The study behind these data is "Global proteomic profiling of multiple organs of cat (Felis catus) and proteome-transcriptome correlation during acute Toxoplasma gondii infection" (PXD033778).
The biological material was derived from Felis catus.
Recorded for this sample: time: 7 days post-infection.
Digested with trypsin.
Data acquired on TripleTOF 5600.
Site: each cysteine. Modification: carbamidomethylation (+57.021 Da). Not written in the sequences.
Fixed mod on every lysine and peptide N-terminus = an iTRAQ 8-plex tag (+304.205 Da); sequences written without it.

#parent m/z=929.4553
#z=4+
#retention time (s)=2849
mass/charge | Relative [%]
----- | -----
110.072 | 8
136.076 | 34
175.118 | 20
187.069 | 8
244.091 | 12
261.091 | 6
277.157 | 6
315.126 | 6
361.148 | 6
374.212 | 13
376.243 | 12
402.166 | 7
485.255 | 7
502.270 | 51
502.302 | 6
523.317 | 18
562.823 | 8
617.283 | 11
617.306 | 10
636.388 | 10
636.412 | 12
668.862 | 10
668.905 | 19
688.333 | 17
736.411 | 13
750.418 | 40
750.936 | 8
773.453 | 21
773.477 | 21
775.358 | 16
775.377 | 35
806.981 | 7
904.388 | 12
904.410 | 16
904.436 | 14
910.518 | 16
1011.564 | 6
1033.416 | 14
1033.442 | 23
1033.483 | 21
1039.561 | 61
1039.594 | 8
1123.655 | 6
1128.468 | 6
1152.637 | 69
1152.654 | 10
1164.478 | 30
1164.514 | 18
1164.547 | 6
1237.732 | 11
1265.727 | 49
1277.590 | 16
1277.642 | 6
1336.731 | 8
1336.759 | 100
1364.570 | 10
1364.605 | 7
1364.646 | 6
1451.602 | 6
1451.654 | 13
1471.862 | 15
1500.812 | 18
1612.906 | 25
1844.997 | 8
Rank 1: AFIHHELLAYLYSSADQSSLMEESADQAQR
Estimated confidence: very strong, 99%
Other candidates: none
PTMs: only the fixed ones
Theoretical neutral mass: 3713.7938 Da
Error: -0.5 ppm
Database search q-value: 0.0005
Neutral mass: 3713.792 Da
Order taken from the database: Y12-Q17, A28-Q29
Peak labels:
imm H: 110.072
imm Y: 136.076
y1: 175.118
int AD: 187.069
int DQ: 244.091
int ME: 261.091
int ADQ: 315.126
y3: 374.212
b1: 376.243
y4-NH3: 485.255
y4: 502.270
b2: 523.317
y5: 617.306
b3: 636.412
y6: 688.333
b10 2+: 750.418
b4: 773.453
y7: 775.377
y8: 904.410
b5: 910.518
a6: 1011.564
y9: 1033.442
b6: 1039.561
b7: 1152.654
y10: 1164.478
a8: 1237.732
b8: 1265.727
y11: 1277.590
b9: 1336.759
y12: 1364.605
y13: 1451.654
b11: 1612.906
b13-H2O: 1844.997